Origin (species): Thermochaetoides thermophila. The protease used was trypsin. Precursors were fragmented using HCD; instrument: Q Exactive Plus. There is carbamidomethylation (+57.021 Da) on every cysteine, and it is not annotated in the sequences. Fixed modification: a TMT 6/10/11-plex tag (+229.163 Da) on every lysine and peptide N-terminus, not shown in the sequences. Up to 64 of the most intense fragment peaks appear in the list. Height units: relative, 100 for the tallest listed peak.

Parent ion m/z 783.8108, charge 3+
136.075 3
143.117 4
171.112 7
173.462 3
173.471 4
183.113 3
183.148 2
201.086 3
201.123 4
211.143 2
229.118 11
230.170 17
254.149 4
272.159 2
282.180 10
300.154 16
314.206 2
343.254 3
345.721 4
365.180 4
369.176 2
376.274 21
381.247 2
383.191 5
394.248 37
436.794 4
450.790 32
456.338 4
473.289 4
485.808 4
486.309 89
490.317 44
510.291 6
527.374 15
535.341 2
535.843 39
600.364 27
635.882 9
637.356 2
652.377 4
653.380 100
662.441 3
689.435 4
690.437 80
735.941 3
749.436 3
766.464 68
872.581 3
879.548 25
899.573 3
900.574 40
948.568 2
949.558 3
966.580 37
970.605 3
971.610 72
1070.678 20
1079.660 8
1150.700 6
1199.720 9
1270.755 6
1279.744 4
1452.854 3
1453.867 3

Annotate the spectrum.
376.274 = y(1) +K, 490.317 = y(2) +N, 653.380 = y(3) +Y, 766.464 = y(4) +I, 879.548 = y(5) +L, 966.580 = y(6) +S, 1079.660 = y(7) +L, 1150.700 = y(8) +A, 1279.744 = y(9) +E, 343.254 = b(1) +L, 456.338 = b(2) +I, 527.374 = b(3) +A, 690.437 = b(4) +Y, 900.574 = b(6) +PI, 971.610 = b(7) +A, 1070.678 = b(8) +V, 1199.720 = b(9) +E, 1270.755 = b(10) +A, 473.289 = y(2)-NH3, 749.436 = y(4)-NH3, 948.568 = y(6)-H2O, 949.558 = y(6)-NH3, 1452.854 = b(12)-H2O, 662.441 = a(4), 872.581 = a(6), 143.117 = int. AV-CO, 171.112 = int. AV, 183.113 = int. LS-H2O, 183.148 = int. PI-CO, 201.086 = int. EA, 201.123 = int. LS, 211.143 = int. PI, 229.118 = int. VE, 254.149 = int. ALS-H2O, 272.159 = int. ALS, 282.180 = int. PIA, 300.154 = int. AVE, 314.206 = int. LSL, 381.247 = int. PIAV, 510.291 = int. PIAVE, 136.075 = immonium Y, 230.170 = intact tag, 1453.867 = b(12)-H2O iso1

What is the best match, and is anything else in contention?
LIAYPIAVEALSLIYNK
Chance of being right: 0.99
Other possibilities: none in contention